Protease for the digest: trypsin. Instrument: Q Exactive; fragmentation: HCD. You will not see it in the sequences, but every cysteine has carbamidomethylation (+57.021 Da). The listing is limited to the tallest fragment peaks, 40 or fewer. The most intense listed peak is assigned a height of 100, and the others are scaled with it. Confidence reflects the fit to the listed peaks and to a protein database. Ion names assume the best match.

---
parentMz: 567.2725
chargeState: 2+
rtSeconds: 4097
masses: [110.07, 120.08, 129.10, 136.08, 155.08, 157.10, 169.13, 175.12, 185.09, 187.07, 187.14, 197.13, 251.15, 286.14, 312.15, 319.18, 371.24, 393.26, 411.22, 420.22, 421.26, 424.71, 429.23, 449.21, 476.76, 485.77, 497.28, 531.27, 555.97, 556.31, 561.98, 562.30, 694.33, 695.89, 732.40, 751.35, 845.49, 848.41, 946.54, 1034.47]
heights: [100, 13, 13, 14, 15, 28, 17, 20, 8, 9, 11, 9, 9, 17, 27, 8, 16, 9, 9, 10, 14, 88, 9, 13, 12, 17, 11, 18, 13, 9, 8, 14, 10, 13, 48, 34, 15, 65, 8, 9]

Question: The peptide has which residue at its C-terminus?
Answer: Arginine (R).

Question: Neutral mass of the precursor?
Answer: 1132.530 Da, the result of (m/z minus 1.00728) times 2.

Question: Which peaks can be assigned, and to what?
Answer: 175.12 is y1+, 371.24 is y3+, 531.27 is y4+, 694.33 is y5+, 751.35 is y6+, 848.41 is y7+, 424.71 is y7++, 1034.47 is y9+, 157.10 is b2+, 286.14 is b3+, 129.10 is a2+, 155.08 is internal PG, 169.13 is internal PV-CO, 187.07 is internal GE, 197.13 is internal PV, 136.08 is imm. Y

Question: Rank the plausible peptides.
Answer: VGEPGYCPVR
P(correct): 99%
Runners-up: none found

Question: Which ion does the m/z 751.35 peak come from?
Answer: You are looking at y6+ at m/z 751.35, which corresponds to the last 6 residues (GYCPVR), charge 1+.

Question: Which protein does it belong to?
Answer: Bromodomain-containing protein 7 (BRD7, Q9NPI1), residues 361 to 370.